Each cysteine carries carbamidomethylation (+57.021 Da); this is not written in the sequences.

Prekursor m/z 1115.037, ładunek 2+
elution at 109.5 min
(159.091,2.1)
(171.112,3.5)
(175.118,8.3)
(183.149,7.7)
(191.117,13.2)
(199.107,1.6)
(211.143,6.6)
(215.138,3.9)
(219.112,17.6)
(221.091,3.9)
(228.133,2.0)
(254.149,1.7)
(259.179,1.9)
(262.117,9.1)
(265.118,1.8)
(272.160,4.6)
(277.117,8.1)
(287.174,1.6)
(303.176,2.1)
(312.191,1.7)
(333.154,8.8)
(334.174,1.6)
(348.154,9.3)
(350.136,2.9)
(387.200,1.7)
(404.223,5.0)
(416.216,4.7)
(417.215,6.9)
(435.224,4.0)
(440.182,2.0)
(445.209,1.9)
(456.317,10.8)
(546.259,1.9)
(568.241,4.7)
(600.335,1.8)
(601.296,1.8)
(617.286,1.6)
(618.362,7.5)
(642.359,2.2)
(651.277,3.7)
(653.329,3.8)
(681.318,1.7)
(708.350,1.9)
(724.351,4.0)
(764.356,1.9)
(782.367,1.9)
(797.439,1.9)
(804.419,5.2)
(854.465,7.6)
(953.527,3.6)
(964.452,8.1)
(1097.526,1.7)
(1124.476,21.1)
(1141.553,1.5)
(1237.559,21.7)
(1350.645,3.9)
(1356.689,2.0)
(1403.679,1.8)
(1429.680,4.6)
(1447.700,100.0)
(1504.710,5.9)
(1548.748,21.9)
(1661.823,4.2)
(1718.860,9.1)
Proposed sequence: AFEYGLTPIICCGETLTQR
How sure: very high, 99%
Modifications: only the fixed ones
Backbone bonds with an ion: 15 of 18
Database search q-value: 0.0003
Precursor neutral mass: 2228.059 Da
Order not shown by the fragments: A1-F2, G13-E14, T15-L16
Peak annotations:
(159.091,2.1) "?"
(171.112,3.5) "int. GL"
(175.118,8.3) "y1"
(183.149,7.7) "int. PI-CO"
(191.117,13.2) "a2"
(199.107,1.6) "int. TP"
(211.143,6.6) "int. PI"
(215.138,3.9) "int. LT"
(219.112,17.6) "b2"
(221.091,3.9) "int. YG"
(228.133,2.0) "?"
(254.149,1.7) "int. GLT-H2O"
(259.179,1.9) "?"
(262.117,9.1) "?"
(265.118,1.8) "?"
(272.160,4.6) "int. GLT"
(277.117,8.1) "int. FE"
(287.174,1.6) "?"
(303.176,2.1) "y2"
(312.191,1.7) "int. LTP"
(333.154,8.8) "?"
(334.174,1.6) "int. YGL"
(348.154,9.3) "b3"
(350.136,2.9) "int. EYG"
(387.200,1.7) "y3-NH3"
(404.223,5.0) "y3"
(416.216,4.7) "?"
(417.215,6.9) "?"
(435.224,4.0) "int. YGLT"
(440.182,2.0) "int. FEY"
(445.209,1.9) "?"
(456.317,10.8) "?"
(546.259,1.9) "?"
(568.241,4.7) "b5"
(600.335,1.8) "?"
(601.296,1.8) "?"
(617.286,1.6) "?"
(618.362,7.5) "y5"
(642.359,2.2) "?"
(651.277,3.7) "?"
(653.329,3.8) "a6"
(681.318,1.7) "b6"
(708.350,1.9) "?"
(724.351,4.0) "y12^2"
(764.356,1.9) "b7-H2O"
(782.367,1.9) "b7"
(797.439,1.9) "?"
(804.419,5.2) "y7"
(854.465,7.6) "?"
(953.527,3.6) "?"
(964.452,8.1) "y8"
(1097.526,1.7) "?"
(1124.476,21.1) "y9"
(1141.553,1.5) "?"
(1237.559,21.7) "y10"
(1350.645,3.9) "y11"
(1356.689,2.0) "?"
(1403.679,1.8) "?"
(1429.680,4.6) "y12-H2O"
(1447.700,100.0) "y12"
(1504.710,5.9) "?"
(1548.748,21.9) "y13"
(1661.823,4.2) "y14"
(1718.860,9.1) "y15"

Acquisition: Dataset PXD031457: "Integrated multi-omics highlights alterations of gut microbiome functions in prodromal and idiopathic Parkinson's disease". The sample: organism: human gut metagenome; material: feces. Proteolytic enzyme: trypsin. Instrument | Q Exactive HF.